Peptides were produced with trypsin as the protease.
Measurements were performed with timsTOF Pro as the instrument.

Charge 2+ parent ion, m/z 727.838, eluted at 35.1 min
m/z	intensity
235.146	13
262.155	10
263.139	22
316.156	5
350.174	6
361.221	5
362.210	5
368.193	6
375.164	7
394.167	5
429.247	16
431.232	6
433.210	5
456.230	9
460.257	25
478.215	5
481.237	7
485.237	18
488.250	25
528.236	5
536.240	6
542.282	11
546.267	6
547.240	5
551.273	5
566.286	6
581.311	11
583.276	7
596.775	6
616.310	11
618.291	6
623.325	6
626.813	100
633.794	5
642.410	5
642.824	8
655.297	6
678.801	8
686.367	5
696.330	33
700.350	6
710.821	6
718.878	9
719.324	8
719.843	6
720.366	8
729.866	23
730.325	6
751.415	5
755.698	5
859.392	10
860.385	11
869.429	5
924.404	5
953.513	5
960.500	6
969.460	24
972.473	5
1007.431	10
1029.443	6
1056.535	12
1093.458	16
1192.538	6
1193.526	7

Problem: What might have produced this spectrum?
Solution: VYVSM(ox)YDGYVSR
How sure: 99%
Close rivals: none in contention

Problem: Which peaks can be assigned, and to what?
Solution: 235.146: a2+ | 262.155: y2+ | 263.139: b2+ | 350.174: internal YVS | 361.221: y3+ | 362.210: b3+ | 431.232: b4-H2O+ | 547.240: y9++ | 581.311: y5+ | 596.775: y10++ | 696.330: y6+ | 719.324: p-NH3++ | 859.392: y7+ | 1093.458: y9+ | 1192.538: y10+ | 1193.526: b10+